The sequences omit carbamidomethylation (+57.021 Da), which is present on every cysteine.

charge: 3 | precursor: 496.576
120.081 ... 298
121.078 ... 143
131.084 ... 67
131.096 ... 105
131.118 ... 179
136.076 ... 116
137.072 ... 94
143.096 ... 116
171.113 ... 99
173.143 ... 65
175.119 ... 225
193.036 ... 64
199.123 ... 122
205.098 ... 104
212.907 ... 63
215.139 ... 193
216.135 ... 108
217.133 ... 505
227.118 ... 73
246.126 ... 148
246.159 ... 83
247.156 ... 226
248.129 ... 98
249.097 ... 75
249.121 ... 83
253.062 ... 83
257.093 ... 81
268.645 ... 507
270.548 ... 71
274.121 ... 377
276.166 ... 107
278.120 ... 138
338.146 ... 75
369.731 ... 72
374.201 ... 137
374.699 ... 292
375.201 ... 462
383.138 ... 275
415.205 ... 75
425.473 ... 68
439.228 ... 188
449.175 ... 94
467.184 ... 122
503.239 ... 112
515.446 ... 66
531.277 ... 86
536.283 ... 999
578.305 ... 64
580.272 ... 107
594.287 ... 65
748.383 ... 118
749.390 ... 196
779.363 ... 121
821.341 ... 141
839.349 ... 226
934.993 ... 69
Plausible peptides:
1. EHAELGSDLPYTR, probability 99%
PTMs: none; Backbone bonds with an ion: 8 of 12; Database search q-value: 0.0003; Neutral mass: 1486.706 Da
Assigned peaks: y1 175.12 | y2 276.17 | y3 439.23 | y4 536.28 | y4²⁺ 268.65 | b3 338.15 | b4 467.18 | b5 580.27 | b8 839.35 | b2-H2O 249.10 | b4-H2O 449.18 | b8-H2O 821.34 | imm. Y 136.08

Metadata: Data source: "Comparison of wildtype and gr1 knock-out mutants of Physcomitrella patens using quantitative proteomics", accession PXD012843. Organism: Physcomitrium patens. Experimental condition: material: protonema; treatment: high light; time: 1 h; mixed genotypes: wild type background (plastid roGFP2 sensor line) and gr1 knockout. Proteolysis was carried out with trypsin. Instrument: Q Exactive, HCD.